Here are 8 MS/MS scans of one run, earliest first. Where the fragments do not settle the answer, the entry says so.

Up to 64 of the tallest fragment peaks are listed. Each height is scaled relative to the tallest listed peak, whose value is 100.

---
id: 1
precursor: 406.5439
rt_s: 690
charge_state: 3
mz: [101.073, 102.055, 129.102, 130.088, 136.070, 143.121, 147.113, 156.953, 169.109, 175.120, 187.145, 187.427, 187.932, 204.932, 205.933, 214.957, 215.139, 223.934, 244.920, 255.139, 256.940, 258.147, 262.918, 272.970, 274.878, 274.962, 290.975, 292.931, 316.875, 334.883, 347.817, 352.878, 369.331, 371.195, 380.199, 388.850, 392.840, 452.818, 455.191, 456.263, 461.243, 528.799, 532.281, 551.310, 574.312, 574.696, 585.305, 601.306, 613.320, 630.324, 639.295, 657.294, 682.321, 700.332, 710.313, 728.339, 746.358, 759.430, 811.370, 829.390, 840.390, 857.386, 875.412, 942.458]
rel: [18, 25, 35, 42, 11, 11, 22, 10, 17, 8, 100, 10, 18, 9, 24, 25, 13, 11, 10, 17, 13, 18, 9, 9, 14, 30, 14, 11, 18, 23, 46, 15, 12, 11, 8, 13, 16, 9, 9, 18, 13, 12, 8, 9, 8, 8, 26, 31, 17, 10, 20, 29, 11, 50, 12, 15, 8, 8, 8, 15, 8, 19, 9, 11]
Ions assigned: 147.113 [y1 +K], 461.243 [y4 +NAE], 532.281 [y5 +A], 215.139 [b2 +TL], 942.458 [b9], 129.102 [y1-H2O], 130.088 [y1-NH3], 258.147 [y2-H2O], 187.145 [a2], 102.055 [immonium E]
Proposed peptide: TLEDARANAEK
Certainty: 75%

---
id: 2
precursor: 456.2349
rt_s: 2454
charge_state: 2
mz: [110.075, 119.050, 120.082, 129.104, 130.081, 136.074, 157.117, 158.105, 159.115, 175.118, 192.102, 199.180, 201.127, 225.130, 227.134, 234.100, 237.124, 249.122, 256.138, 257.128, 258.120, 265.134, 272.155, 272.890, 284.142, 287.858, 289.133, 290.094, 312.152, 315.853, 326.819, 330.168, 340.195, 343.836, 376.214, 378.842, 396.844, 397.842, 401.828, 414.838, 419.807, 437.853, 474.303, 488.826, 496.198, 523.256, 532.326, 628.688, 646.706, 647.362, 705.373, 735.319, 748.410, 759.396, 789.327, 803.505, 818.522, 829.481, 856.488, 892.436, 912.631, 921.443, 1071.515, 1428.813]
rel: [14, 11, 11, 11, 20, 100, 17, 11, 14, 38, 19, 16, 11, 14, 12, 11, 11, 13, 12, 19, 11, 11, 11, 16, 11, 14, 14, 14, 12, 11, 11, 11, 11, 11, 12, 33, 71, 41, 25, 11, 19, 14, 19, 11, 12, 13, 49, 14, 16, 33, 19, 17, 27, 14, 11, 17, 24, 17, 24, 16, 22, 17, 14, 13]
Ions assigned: 175.118 [y1 +R], 532.326 [y4 +LIM], 647.362 [y5 +D], 748.410 [y6 +T], 289.133 [y2-NH3], 237.124 [a2], 330.168 [int(TDL)], 136.074 [immonium Y]
Proposed peptide: YTDLIMR
Certainty: 80%

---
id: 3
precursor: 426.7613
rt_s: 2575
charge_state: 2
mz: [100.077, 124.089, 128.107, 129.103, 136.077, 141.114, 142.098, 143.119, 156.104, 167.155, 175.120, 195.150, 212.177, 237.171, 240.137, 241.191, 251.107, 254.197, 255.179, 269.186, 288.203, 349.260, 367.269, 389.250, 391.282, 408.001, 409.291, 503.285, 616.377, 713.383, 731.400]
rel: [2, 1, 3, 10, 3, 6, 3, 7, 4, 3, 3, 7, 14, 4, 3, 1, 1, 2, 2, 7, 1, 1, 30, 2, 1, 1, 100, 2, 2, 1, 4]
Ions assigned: none made
Proposed peptide: unidentified

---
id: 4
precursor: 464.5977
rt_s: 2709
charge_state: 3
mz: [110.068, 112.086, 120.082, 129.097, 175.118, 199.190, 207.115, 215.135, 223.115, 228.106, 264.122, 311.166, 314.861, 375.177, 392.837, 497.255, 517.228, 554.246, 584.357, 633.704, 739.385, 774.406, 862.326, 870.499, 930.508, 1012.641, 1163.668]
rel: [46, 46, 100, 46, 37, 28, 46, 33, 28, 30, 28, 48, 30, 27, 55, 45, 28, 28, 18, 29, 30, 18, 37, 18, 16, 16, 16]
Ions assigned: none made
Proposed peptide: unidentified

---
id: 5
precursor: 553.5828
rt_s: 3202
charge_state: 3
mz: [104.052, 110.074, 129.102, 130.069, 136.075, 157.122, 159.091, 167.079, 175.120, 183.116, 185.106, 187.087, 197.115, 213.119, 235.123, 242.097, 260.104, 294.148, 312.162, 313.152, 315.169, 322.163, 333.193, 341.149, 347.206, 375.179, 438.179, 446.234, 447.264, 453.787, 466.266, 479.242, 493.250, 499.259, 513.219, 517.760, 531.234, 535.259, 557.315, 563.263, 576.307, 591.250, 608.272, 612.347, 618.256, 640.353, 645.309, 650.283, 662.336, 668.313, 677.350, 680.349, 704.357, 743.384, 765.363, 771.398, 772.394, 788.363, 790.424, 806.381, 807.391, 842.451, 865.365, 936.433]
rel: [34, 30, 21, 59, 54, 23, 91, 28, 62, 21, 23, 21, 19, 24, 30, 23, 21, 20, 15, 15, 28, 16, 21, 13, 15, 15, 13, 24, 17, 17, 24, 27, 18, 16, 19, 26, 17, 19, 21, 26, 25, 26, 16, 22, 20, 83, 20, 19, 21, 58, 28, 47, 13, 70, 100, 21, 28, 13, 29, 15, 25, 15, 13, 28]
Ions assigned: 175.120 [y1 +R], 668.313 [y6], 765.363 [y7 +P], 260.104 [b2 +QM], 242.097 [b2-H2O], 591.250 [b4-H2O], 104.052 [immonium M], 136.075 [immonium Y], 159.091 [immonium W]
Proposed peptide: QMWYDGIPDSGPHR
Certainty: 30%

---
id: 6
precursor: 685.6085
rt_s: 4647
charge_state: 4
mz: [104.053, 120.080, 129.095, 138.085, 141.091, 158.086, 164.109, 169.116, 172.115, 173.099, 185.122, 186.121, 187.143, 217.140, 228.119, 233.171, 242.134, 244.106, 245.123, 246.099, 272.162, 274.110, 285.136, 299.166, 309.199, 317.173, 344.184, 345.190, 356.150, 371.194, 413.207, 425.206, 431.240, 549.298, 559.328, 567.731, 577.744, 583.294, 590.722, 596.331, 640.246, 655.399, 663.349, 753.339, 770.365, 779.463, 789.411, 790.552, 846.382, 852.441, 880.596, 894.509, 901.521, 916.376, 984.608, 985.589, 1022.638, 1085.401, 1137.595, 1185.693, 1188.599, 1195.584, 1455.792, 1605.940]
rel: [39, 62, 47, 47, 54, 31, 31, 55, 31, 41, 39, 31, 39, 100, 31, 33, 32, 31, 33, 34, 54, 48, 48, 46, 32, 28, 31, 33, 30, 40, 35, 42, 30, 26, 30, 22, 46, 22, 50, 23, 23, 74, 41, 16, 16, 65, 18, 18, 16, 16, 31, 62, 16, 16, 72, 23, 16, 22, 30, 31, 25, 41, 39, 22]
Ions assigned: none made
Proposed peptide: unassigned

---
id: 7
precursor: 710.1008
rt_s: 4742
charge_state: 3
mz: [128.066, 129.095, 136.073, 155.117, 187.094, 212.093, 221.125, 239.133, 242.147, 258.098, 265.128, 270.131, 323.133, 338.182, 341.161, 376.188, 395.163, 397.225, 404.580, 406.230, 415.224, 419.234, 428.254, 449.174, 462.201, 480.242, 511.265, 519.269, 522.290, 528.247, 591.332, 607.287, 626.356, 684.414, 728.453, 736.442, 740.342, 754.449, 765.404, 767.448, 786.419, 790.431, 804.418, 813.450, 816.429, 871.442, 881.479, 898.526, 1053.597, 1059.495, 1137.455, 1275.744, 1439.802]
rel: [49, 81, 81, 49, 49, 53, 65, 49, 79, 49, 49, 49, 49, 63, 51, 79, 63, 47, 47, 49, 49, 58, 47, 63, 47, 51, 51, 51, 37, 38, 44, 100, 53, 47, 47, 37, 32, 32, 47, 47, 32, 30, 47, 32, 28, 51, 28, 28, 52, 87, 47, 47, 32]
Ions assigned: none made
Proposed peptide: no reliable match

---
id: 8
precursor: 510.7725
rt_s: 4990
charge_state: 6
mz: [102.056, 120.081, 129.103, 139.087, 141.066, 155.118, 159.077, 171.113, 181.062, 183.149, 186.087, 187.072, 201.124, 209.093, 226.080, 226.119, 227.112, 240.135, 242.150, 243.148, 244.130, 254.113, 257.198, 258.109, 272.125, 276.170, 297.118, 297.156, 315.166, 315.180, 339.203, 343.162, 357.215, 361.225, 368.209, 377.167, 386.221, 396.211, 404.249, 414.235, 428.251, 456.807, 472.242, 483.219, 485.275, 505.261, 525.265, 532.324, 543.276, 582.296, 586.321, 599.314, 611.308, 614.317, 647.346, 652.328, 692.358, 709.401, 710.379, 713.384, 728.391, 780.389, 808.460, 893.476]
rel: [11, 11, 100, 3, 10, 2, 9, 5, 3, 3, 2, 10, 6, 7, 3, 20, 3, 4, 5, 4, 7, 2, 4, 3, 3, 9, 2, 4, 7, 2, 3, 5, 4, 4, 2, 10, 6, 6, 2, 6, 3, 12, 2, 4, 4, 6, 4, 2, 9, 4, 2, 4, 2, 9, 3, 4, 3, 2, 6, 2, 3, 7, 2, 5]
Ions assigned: none made
Proposed peptide: unidentified

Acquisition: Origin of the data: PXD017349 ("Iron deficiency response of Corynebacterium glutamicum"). The sample is from Corynebacterium glutamicum ATCC 13032. The study examines how the soil bacterium Corynebacterium glutamicum adjusts its proteome to iron limitation during growth in glucose minimal medium. Wild-type cells were grown with regular (36 µM) or low (1 µM) iron in biological triplicates, with technical replicates, and harvested in late exponential phase. They were analysed by shotgun nanoLC-MS/MS and SWATH-MS quantification. Sample details: strain: ATCC 13032; genotype: wild type; material: cells; medium: glucose minimal medium; time: late exponential phase; treatment: regular iron; dose: 36 µM iron. The proteins underwent trypsin digestion. The measurements were made on TripleTOF 6600.